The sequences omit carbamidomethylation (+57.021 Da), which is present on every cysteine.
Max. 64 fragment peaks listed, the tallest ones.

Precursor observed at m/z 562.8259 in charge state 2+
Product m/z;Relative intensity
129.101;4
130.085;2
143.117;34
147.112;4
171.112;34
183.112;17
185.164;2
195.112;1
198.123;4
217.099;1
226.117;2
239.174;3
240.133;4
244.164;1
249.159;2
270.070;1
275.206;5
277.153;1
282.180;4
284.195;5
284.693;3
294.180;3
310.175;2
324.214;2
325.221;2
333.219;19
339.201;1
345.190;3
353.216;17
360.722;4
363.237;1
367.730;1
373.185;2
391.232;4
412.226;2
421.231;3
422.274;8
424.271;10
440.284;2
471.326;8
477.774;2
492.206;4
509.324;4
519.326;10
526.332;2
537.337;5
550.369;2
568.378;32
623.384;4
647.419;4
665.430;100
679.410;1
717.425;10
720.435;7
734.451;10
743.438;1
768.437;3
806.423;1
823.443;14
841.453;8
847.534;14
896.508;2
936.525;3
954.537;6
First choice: AVLCP[+15.9949]PPVKK, medium
Precursor neutral mass: 1123.637 Da
Peak annotations:
- 129.101: y1-H2O
- 130.085: y1-NH3
- 143.117: a2
- 147.112: y1
- 171.112: b2
- 275.206: y2
- 284.195: b3
- 284.693: y5^2
- 294.180: int. PPV
- 325.221: int. PVK
- 373.185: int. VLC
- 421.231: y7^2
- 422.274: int. PPVK
- 471.326: y4
- 477.774: y8^2
- 568.378: y5
- 841.453: y7
- 954.537: y8

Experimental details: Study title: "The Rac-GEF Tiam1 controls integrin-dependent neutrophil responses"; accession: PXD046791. Organism of origin: Mus musculus. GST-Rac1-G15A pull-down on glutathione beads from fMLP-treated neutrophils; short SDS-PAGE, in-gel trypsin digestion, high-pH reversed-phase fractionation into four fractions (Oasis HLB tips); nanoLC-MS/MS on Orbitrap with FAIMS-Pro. Sample details: material: neutrophils; treatment: fMLP; bait GST-Rac1-G15A; extract: GST-Rac1-G15A pull-down, high-pH reversed-phase fractions. Protein digestion was performed with trypsin. Instrument: Orbitrap Fusion Lumos, HCD.